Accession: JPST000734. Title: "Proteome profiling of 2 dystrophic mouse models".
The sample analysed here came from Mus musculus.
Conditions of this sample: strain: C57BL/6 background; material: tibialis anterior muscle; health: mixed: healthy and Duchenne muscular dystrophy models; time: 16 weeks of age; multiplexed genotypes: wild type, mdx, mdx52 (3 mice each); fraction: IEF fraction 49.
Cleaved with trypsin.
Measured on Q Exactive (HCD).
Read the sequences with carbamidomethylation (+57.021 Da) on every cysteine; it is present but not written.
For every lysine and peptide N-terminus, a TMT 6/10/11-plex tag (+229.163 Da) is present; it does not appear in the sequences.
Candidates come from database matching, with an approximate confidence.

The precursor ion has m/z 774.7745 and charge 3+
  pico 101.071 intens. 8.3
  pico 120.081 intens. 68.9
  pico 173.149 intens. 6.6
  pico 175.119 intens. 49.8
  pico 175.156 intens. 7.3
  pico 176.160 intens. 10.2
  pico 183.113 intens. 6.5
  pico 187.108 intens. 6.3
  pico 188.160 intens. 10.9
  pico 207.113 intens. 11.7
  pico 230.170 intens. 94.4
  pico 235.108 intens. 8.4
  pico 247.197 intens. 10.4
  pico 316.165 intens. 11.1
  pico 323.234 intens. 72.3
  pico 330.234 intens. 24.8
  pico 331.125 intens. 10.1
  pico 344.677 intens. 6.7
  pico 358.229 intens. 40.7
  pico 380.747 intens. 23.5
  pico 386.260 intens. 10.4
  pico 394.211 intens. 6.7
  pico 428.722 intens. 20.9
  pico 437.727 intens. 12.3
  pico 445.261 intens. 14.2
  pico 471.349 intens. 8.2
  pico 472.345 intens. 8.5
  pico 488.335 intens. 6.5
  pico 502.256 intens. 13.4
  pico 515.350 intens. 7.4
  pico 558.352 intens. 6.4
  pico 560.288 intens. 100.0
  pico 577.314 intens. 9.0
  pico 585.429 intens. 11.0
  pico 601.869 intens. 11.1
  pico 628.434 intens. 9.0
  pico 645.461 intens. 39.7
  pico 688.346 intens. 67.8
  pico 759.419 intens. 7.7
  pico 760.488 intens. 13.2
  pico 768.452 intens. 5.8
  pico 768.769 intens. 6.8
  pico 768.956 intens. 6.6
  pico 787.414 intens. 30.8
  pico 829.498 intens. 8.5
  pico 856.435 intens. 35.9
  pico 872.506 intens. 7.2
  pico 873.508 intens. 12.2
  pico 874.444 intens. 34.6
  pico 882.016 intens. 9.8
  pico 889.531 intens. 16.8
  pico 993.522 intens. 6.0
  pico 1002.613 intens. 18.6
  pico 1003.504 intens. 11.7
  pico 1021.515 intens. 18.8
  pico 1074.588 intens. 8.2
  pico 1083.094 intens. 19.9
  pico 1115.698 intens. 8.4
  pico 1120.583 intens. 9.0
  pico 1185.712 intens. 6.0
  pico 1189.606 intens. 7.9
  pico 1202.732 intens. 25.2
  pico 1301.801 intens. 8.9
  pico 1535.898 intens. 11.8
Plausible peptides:
* QSDQVSFVSLIEDLKR (prob. 0.99)
Modifications: only the fixed ones
Calculated monoisotopic mass: 2321.2997 Da
Bonds covered: 14 of 15
Protein match: Kinectin (Ktn1, Q61595)
Position in protein: 789-804
Residues whose order the peaks leave open: L14-K15
Annotation: 175.119: y1 +R; 645.461: y3 +LK; 323.234: y3^2+; 760.488: y4 +D; 380.747: y4^2+; 889.531: y5 +E; 1002.613: y6 +I; 1115.698: y7 +L; 558.352: y7^2+; 1202.732: y8 +S; 601.869: y8^2+; 1301.801: y9 +V; 1535.898: y11 +SF; 768.452: y11^2+; 882.016: y13^2+ +QV; 358.229: b1 +Q; 445.261: b2 +S; 560.288: b3 +D; 688.346: b4 +Q; 787.414: b5 +V; 874.444: b6 +S; 1021.515: b7 +F; 1120.583: b8 +V; 515.350: y2-17; 628.434: y3-17; 872.506: y5-17; 1185.712: y8-17; 873.508: y13-17^2+; 856.435: b6-18; 1003.504: b7-18; 1189.606: b9-18; 330.234: a1; 759.419: a5; 993.522: a7; 768.769: p-18^3+; 187.108: internal VS; 207.113: internal SF-28; 235.108: internal SF; 331.125: internal SDQ; 471.349: internal LK; 101.071: Q immonium; 120.081: F immonium; 230.170: tag ion; 768.956: y11^2+ isotope